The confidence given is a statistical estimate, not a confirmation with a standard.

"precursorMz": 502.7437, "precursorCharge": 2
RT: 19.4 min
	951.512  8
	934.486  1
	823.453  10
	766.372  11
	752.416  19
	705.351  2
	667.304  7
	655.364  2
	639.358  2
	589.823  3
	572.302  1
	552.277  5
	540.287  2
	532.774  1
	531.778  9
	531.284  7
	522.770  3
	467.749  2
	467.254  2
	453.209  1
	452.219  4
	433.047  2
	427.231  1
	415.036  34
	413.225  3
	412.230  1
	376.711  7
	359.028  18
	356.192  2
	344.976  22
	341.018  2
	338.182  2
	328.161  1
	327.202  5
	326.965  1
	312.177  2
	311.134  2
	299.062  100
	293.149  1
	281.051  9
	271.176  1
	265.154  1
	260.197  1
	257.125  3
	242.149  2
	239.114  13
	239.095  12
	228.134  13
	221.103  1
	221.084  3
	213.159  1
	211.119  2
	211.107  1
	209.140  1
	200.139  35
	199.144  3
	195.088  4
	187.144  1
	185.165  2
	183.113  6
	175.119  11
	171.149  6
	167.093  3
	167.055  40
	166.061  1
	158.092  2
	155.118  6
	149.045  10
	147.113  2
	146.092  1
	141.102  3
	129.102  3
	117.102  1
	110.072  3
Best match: THVDVYDR (confidence 90%)
Chemical formula: C43H65N13O15 | Error: +0.5 ppm | Bond coverage: 6 of 7 | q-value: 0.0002 | Source protein: Uncharacterized protein (A0A0F7SI29) | Position in protein: 238-245
Labelled peaks: {"175.12": "y1", "667.30": "y5", "766.37": "y6", "452.22": "y7 2+", "239.11": "b2", "338.18": "b3", "453.21": "b4", "552.28": "b5", "158.09": "y1-NH3", "221.10": "b2-H2O", "211.12": "a2", "110.07": "H immonium"}

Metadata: The sample analysed here came from Phaffia rhodozyma. Sample details: strain: CBS 6938; genotype: wild type; material: cells; time: 12 h culture; extract: K-ε-GG ubiquitin remnant peptide enrichment. Peptides were generated by digestion with trypsin. Peptides were fragmented with HCD and the spectra were recorded on Q Exactive HF-X.